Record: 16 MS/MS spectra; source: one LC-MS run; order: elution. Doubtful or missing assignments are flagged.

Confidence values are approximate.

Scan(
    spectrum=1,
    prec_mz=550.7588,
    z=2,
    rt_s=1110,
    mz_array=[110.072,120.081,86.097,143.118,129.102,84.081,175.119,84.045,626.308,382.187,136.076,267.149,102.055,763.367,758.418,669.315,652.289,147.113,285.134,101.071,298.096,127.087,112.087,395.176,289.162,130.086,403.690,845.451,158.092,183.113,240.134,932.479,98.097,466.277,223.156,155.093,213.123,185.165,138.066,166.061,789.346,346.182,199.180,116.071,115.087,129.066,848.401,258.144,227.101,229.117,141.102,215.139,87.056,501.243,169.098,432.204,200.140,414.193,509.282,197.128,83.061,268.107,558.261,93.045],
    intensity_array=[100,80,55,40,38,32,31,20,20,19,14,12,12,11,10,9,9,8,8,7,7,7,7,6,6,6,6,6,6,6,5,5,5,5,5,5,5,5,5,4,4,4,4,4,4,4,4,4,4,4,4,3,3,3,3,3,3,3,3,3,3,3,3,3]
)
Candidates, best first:
1. FFHC[Carbamidomethyl]YK[Carbamyl]R [55%]
Identified fragments:
- immonium H, 110.072
- immonium R-NH3, 112.087
- immonium F, 120.081
- immonium Y, 136.076
- y1-NH3, 158.092
- y1, 175.119
- a2, 267.149
- y5-NH3^2, 395.176
- y5^2, 403.690
- b3-H2O, 414.193
- b3, 432.204
- y3, 509.282
- y4-NH3, 652.289
- y4, 669.315
- y5-NH3, 789.346

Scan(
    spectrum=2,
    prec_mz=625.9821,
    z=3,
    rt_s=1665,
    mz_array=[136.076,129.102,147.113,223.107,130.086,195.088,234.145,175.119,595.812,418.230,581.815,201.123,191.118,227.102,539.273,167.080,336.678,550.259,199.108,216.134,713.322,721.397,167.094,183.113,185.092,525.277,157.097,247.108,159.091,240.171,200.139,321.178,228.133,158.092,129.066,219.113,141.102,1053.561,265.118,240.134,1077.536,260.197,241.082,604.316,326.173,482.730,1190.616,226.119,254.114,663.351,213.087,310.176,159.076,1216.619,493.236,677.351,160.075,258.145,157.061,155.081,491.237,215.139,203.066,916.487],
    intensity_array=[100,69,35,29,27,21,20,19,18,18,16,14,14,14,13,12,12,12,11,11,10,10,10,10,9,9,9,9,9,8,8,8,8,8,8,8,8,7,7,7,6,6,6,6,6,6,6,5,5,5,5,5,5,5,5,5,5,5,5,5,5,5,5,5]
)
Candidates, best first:
1. AAGHATIVLAGAEYGSGSSR via the M+1 peak [85%]
Identified fragments:
- immonium Y, 136.076
- y1-NH3, 158.092
- y1, 175.119
- b6-H2O, 491.237
- y5, 493.236
- y6, 550.259
- b13^2, 581.815
- b7-H2O, 604.316
- b14^2, 663.351
- y7, 713.322
- b8, 721.397

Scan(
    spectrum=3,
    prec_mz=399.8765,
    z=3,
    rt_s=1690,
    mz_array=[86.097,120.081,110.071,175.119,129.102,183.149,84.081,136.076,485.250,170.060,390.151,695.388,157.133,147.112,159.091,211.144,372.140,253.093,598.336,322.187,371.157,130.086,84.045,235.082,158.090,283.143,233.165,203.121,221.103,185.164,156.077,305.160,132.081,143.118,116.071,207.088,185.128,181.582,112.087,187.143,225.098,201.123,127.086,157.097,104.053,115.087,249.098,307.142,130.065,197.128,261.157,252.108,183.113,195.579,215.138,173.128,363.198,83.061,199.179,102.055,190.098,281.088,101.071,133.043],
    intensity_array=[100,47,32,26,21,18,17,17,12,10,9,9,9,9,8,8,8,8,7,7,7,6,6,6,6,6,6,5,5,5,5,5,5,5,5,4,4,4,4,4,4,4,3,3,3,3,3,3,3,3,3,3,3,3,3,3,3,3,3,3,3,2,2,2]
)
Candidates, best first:
1. HN[Deamidated]HIPIYFR [50%]
2. HN[Deamidated]HIPLYFR [50%]
The sequence fits with Ile and with Leu.
Identified fragments under the best match:
- immonium L/I, 86.097
- immonium H, 110.071
- immonium R-NH3, 112.087
- immonium F, 120.081
- immonium Y, 136.076
- y1-NH3, 158.090
- y1, 175.119
- int(IP-CO), 183.149
- b3^2, 195.579
- int(IP), 211.144
- a2, 225.098
- b2-H2O, 235.082
- b2, 253.093
- y2-NH3, 305.160
- y2, 322.187
- b3-H2O, 372.140
- b3, 390.151
- y3, 485.250
- y4, 598.336
- y5, 695.388

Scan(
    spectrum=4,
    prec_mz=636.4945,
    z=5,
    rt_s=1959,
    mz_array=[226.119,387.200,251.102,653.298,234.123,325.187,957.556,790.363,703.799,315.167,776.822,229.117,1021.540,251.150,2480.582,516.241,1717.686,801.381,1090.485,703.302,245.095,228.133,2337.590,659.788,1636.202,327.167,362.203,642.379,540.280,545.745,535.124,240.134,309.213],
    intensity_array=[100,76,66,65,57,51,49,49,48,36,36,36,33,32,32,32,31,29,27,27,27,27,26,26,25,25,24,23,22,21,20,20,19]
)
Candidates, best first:
1. NVTPQVQGVNFGGTNIM[Oxidation]GEEYHHHEPDR [90%]
Identified fragments:
- b3, 315.167
- int(PQV), 325.187
- int(TPQ), 327.167
- y3, 387.200
- y4, 516.241
- b5, 540.280
- y8^2, 545.745
- y5, 653.298
- y11^2, 703.302
- y12^2, 776.822
- y6, 790.363
- y8, 1090.485

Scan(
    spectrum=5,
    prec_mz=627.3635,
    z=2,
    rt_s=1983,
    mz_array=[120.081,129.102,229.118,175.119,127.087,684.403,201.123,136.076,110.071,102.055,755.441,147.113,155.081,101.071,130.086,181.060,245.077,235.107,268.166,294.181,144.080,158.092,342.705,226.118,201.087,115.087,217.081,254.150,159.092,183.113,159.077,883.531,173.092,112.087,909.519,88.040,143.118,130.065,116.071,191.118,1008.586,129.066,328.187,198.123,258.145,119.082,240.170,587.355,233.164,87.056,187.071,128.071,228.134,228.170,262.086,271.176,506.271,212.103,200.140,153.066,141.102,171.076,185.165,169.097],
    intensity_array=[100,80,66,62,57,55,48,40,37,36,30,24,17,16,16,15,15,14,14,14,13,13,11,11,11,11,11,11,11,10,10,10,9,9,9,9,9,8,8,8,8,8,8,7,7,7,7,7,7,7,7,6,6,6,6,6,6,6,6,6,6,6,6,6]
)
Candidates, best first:
1. VEVK[Carbamyl]APGIIER [90%]
Identified fragments:
- immonium E, 102.055
- immonium R-NH3, 112.087
- y1-NH3, 158.092
- y1, 175.119
- a2, 201.123
- int(APG), 226.118
- b2, 229.118
- int(PGI), 268.166
- y5^2, 294.181
- b3, 328.187
- y6^2, 342.705
- y5, 587.355
- y6, 684.403
- y7, 755.441
- y8-NH3, 909.519
- y9-NH3, 1008.586

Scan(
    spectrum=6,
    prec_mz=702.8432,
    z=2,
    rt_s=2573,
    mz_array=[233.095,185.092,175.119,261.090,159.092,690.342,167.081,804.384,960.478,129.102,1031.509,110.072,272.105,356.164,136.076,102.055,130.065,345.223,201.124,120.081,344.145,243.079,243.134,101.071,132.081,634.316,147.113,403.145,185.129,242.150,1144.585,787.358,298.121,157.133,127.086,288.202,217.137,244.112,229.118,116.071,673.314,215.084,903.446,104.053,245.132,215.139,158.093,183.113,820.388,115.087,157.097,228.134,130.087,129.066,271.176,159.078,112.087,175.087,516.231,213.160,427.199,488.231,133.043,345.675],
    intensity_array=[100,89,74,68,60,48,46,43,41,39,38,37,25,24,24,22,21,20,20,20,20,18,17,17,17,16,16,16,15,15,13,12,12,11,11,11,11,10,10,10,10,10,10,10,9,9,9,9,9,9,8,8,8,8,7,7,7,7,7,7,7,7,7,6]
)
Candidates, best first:
1. EMLAGVNPC[Propionamide]MIR [70%]
Identified fragments:
- int(AG-CO), 101.071
- a1, 102.055
- immonium M, 104.053
- immonium R-NH3, 112.087
- int(AG), 129.066
- int(GV-CO), 129.102
- int(GV), 157.097
- int(LA-CO), 157.133
- y1-NH3, 158.093
- y1, 175.119
- int(LA), 185.129
- int(ML-CO), 217.137
- int(AGV), 228.134
- a2, 233.095
- int(LAG), 242.150
- b2-H2O, 243.079
- int(PC[Propionamide]-CO), 244.112
- int(ML), 245.132
- b2, 261.090
- y2-NH3, 271.176
- int(PC[Propionamide]), 272.105
- y2, 288.202
- b3-H2O, 356.164
- int(PC[Propionamide]M), 403.145
- b4-H2O, 427.199
- int(PC[Propionamide]MI), 516.231
- y5-NH3, 673.314
- y5, 690.342
- y6-NH3, 787.358
- y6, 804.384
- y7, 903.446
- y8, 960.478
- y9, 1031.509
- y10, 1144.585

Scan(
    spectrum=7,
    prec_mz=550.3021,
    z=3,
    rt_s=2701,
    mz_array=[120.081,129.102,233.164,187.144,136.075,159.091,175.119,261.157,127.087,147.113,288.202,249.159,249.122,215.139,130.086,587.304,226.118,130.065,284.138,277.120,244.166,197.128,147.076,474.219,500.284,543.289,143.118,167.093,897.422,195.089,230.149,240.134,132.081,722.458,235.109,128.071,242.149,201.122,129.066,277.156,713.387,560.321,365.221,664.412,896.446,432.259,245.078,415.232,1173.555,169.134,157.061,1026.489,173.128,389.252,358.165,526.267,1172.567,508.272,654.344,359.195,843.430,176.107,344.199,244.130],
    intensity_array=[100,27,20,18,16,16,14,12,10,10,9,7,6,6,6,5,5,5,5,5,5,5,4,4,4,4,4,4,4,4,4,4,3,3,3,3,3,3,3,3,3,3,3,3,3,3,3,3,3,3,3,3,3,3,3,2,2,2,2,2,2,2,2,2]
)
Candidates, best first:
1. TKEDIIEFIQK[Carbamyl]NK [90%]
Identified fragments:
- immonium F, 120.081
- y1-H2O, 129.102
- y1-NH3, 130.086
- y1, 147.113
- b2, 230.149
- y2-NH3, 244.130
- y2, 261.157
- int(EDI), 358.165
- b3, 359.195
- y3-NH3, 415.232
- y3, 432.259
- b4, 474.219
- y4-NH3, 543.289
- y4, 560.321
- b5, 587.304

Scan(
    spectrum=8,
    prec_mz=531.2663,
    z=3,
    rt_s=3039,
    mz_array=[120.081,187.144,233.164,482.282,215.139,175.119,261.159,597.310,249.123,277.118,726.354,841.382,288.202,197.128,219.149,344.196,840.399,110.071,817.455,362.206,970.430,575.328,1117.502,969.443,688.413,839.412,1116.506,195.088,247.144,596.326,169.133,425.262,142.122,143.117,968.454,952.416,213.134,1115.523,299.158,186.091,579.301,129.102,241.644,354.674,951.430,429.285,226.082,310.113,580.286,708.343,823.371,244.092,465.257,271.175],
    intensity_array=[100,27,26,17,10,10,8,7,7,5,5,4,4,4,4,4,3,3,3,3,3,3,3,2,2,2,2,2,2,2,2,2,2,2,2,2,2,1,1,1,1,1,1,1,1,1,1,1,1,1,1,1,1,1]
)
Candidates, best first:
1. FKKAM[Oxidation]EDYHLHR via the M+1 peak [35%]
Identified fragments:
- immonium H, 110.071
- immonium F, 120.081
- y1, 175.119
- y3^2, 213.134
- y3, 425.262
- y6-NH3, 823.371
- y6, 840.399
- y7-H2O, 951.430
- y7-NH3, 952.416
- y7, 969.443
- y8, 1116.506
- y8 M+1, 1117.502

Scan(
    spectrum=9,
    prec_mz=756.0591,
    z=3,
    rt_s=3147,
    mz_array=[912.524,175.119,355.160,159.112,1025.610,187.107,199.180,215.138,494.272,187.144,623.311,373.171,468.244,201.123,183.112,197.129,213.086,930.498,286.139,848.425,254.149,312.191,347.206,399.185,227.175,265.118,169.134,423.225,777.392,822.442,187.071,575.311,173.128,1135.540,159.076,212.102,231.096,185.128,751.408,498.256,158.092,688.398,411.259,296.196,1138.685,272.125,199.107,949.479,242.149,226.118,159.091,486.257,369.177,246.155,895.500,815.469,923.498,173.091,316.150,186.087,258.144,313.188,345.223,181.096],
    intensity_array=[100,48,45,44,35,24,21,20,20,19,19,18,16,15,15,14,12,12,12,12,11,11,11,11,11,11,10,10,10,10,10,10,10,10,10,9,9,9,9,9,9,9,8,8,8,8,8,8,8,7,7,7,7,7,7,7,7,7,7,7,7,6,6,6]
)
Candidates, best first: unassigned

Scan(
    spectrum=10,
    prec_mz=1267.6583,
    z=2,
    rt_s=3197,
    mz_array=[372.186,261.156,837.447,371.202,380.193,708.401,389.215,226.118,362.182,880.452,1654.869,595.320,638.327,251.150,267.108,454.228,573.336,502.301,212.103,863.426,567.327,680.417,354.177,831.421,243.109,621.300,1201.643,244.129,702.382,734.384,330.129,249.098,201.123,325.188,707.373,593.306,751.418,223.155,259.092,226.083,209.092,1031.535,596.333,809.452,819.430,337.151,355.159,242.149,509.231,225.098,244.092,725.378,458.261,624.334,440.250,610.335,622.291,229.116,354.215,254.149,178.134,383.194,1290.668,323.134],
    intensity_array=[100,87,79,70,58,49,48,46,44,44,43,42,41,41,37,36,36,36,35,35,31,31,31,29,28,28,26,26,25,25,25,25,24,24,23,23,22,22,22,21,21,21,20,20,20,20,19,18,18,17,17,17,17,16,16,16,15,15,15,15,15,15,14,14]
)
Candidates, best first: unassigned

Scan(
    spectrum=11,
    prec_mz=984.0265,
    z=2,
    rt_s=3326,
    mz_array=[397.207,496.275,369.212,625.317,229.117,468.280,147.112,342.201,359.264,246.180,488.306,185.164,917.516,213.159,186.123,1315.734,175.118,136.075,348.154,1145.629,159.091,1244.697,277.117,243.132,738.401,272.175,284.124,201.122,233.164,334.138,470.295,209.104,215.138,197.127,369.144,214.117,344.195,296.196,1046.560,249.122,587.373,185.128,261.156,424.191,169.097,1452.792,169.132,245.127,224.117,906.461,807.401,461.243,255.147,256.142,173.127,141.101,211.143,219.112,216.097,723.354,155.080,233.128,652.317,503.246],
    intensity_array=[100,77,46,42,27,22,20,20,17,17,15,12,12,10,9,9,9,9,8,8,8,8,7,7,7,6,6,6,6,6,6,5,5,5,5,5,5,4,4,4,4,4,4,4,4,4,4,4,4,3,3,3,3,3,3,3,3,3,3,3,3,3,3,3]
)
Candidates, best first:
1. WLNTHAVVEPFVIATNR [90%]
Identified fragments:
- immonium W, 159.091
- y1, 175.118
- a2, 272.175
- y4, 461.243
- b5, 652.317
- b6, 723.354
- y8, 917.516
- y9, 1046.560
- y10, 1145.629
- y11, 1244.697
- y12, 1315.734
- y13, 1452.792

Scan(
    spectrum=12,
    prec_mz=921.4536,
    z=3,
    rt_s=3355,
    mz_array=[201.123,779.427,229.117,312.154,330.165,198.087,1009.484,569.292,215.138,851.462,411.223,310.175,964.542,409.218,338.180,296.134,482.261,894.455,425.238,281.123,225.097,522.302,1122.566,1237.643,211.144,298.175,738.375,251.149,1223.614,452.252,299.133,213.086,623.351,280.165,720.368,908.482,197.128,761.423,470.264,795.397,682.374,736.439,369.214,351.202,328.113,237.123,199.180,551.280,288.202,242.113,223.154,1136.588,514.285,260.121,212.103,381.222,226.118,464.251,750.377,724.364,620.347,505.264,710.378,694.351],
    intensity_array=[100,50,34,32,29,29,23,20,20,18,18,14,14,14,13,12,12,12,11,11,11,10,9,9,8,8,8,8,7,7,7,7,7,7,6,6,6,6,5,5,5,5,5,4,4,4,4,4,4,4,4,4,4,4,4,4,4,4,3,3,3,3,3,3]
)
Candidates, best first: no confident match

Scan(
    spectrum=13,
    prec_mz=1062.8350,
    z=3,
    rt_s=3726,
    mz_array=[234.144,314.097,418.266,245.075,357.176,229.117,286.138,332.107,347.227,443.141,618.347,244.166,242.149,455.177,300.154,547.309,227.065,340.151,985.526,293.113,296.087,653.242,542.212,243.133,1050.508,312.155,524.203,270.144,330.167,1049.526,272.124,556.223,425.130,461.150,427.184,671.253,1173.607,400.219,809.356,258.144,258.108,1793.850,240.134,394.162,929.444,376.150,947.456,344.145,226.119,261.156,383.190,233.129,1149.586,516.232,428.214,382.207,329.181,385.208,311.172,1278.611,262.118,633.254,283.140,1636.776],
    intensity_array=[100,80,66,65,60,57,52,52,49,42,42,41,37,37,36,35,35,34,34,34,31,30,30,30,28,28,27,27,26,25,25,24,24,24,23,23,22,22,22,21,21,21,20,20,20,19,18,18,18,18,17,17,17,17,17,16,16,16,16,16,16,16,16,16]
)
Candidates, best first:
1. EVEDSELADVAAVSAGNNHEVGNM[Oxidation]IAEALSK via the M+1 peak [55%]
2. EVEDSELADVAAVSAGNNHEVGN[Deamidated]M[Oxidation]IAEALSK [20%]
The 1 Da shift has two readings: isotope or deamidation.
Identified fragments under the best match:
- b2, 229.117
- y2, 234.144
- int(AVS-H2O), 240.134
- int(VAA), 242.149
- int(AVS), 258.144
- int(AEA), 272.124
- int(ADV), 286.138
- int(LAD), 300.154
- int(EDS-H2O), 314.097
- int(AAVS), 329.181
- a3, 330.167
- int(EDS), 332.107
- b3-H2O, 340.151
- int(VED), 344.145
- y3, 347.227
- int(ADVA), 357.176
- int(IAEA), 385.208
- y4, 418.266
- b4-H2O, 455.177
- int(EDSE), 461.150
- b5-H2O, 542.212
- y5, 547.309
- y6, 618.347
- b6-H2O, 671.253
- y18^2, 929.444
- y10-CH4SO, 985.526
- y10, 1049.526

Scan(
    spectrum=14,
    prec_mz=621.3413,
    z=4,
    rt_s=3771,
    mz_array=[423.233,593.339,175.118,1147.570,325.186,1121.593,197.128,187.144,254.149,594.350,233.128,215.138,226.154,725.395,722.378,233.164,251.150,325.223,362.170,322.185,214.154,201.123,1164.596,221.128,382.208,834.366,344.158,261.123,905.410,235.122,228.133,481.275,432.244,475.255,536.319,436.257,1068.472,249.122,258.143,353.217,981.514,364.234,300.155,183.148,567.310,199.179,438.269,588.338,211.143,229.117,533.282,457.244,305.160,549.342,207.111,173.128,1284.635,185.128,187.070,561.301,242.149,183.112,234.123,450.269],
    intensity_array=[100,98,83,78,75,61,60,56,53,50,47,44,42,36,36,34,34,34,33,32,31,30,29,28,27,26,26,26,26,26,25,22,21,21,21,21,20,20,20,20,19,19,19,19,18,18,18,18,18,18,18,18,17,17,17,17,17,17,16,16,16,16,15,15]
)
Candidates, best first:
1. IIHTYVHEQHGKLISFGEKSR via the M+3 peak [25%]
Identified fragments:
- y1, 175.118
- a2, 199.179
- b3, 364.234
- b12^2, 722.378

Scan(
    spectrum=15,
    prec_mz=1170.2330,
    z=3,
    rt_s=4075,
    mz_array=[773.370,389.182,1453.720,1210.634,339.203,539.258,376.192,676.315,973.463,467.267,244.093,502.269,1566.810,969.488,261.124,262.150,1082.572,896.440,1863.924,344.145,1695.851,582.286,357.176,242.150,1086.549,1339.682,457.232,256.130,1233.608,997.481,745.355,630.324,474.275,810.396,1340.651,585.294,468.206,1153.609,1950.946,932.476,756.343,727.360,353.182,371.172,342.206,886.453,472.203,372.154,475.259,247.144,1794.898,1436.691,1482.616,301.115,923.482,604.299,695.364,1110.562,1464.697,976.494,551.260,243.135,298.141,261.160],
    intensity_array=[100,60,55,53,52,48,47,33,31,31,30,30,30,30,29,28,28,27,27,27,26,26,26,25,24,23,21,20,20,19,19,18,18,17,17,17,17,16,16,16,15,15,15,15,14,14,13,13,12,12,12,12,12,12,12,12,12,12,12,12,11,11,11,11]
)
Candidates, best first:
1. YPQLQDLDLFVSC[Carbamidomethyl]VEINEGALM[Oxidation]LPHYNSRA [85%]
Identified fragments:
- b2, 261.124
- b3-H2O, 371.172
- b3-NH3, 372.154
- b3, 389.182
- a4, 474.275
- b4, 502.269
- b5, 630.324
- b6, 745.355
- b8, 973.463
- b9, 1086.549
- y10-CH4SO, 1153.609
- b10, 1233.608

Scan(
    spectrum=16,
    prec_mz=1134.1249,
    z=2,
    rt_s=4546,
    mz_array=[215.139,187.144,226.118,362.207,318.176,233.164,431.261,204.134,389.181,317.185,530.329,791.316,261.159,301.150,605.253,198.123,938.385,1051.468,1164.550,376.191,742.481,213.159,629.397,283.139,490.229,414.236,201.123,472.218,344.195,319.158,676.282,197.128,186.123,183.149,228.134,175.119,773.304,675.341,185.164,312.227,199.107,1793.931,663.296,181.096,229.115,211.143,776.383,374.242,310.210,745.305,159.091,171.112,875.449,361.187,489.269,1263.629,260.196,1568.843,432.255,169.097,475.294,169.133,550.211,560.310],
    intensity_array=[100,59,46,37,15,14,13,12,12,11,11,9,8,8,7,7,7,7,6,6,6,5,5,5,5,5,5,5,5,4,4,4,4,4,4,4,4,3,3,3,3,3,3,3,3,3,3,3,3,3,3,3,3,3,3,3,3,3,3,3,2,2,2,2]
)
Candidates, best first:
1. TLFLPQYTDADFILVVLNGK [90%]
Identified fragments:
- int(LP-CO), 183.149
- int(LV-CO), 185.164
- y2-H2O, 186.123
- a2, 187.144
- b2-H2O, 197.128
- int(PQ-CO), 198.123
- y2, 204.134
- int(LP), 211.143
- int(LV), 213.159
- b2, 215.139
- int(PQ), 226.118
- int(LN), 228.134
- int(LF-CO), 233.164
- int(LF), 261.159
- y3-NH3, 301.150
- int(LVV), 312.227
- y3, 318.176
- b3-H2O, 344.195
- b3, 362.207
- int(LFL), 374.242
- int(PQY), 389.181
- y4-NH3, 414.236
- y4, 431.261
- b4, 475.294
- int(DFIL), 489.269
- int(PQYT), 490.229
- y5, 530.329
- int(PQYTD), 605.253
- y6, 629.397
- y7, 742.481

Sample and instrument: Proteolysis was carried out with trypsin. Peptides were fragmented with HCD.